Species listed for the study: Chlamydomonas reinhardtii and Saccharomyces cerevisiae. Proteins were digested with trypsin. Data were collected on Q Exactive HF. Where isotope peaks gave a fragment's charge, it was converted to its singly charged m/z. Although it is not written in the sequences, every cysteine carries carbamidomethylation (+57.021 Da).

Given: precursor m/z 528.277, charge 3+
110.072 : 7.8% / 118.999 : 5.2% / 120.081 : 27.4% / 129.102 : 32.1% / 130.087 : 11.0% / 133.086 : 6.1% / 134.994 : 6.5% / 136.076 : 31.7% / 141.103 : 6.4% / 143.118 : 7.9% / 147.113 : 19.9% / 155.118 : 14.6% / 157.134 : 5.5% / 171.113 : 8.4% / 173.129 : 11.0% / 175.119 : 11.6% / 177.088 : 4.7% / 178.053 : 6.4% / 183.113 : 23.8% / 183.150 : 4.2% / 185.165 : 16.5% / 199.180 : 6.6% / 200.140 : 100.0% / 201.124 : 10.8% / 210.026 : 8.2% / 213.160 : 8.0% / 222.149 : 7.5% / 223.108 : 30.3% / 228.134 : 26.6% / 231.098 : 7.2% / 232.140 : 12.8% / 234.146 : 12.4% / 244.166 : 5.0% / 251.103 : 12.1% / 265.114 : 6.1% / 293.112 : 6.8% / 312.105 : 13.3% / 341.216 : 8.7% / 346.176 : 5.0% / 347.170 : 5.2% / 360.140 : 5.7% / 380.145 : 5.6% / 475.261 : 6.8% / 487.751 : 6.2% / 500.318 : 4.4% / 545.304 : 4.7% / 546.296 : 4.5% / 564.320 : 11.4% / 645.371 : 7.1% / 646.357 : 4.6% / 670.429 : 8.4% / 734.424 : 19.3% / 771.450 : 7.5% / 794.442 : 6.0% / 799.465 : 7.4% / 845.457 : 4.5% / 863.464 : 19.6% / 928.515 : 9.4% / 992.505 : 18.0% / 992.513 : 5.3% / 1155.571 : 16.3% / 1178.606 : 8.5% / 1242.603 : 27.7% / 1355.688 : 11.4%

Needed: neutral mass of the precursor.
1581.809 Da = 3 × (m/z − 1.00728).

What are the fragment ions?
{"y1-H2O": 129.102, "y1-NH3": 130.087, "imm(Y)": 136.076, "GL-CO internal": 143.118, "y1": 147.113, "GL internal": 171.113, "IS-CO internal": 173.129, "IS-H2O internal": 183.113, "a2": 200.140, "IS internal": 201.124, "SY-CO internal": 223.108, "b2": 228.134, "SY internal": 251.103, "YE internal": 293.112, "b3": 341.216, "SYE internal": 380.145, "y9-H2O^2": 487.751, "y5-CH4SO": 500.318, "y5": 564.320, "y7-CH4SO": 670.429, "y7": 734.424, "y8-CH4SO": 799.465, "y8-H2O": 845.457, "y8": 863.464, "y9-CH4SO": 928.515, "y9": 992.505, "y10": 1155.571, "y11-CH4SO": 1178.606, "y11": 1242.603, "y12": 1355.688}

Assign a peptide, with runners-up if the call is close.
NLISYEEGLAM(+15.99)AKK
Confidence: almost certain, 99%
Not ruled out: none close

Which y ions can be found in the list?
y1, y5, y7, y8, y9, y10, y11 and y12.

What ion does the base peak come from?
Ion a2 is the peak at m/z 200.140: the first 2 residues (NL), charge 1+, minus CO.

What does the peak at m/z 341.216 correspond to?
The peak at m/z 341.216 is b3: the first 3 residues (NLI), charge 1+.

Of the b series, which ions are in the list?
b2 and b3.